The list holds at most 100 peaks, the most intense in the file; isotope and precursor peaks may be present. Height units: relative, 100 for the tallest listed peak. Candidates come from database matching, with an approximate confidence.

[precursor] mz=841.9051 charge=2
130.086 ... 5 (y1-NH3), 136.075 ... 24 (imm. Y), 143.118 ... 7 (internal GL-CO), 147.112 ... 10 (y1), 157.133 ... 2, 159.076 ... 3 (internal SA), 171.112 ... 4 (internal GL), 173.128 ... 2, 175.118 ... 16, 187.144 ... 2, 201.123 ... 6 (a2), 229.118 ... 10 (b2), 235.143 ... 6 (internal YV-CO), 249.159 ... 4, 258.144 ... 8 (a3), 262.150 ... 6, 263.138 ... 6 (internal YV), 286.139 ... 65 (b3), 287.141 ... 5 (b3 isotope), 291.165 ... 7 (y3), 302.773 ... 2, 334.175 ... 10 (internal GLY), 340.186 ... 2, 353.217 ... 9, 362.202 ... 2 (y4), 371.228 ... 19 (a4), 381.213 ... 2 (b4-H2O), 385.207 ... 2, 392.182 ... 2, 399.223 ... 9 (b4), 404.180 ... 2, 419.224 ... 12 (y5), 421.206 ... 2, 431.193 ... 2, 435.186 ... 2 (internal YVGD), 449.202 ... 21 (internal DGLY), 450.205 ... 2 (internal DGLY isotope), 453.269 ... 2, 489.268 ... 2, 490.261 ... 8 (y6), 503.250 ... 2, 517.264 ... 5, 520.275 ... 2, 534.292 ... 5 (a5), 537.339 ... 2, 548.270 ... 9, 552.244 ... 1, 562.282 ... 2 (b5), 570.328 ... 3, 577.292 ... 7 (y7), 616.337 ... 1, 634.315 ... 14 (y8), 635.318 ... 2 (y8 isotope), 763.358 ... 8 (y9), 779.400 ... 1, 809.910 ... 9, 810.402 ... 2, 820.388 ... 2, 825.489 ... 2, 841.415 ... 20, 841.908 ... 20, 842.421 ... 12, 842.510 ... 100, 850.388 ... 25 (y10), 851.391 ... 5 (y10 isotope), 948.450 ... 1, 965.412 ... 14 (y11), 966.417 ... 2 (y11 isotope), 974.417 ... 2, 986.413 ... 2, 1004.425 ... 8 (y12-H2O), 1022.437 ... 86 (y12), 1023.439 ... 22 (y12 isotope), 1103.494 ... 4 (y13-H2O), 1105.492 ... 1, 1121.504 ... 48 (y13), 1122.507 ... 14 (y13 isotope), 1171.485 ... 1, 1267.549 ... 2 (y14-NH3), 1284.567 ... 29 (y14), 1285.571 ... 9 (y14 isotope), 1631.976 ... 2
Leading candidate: IDGLYVGDSEGSAGAGSK, probability 90%
Modifications: none | Calculated monoisotopic mass: 1681.7795 Da | Mass error: +9.6 ppm | Share of listed intensity explained: 68% | Residues the ladder does not order: I1-D2, G16-S17

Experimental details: Conditions of this sample: organism: Homo sapiens (ancient); material: dental calculus; extract: demineralized, SP3 protein extraction. Proteins were cut into peptides with trypsin. The mass spectrometer was Q Exactive.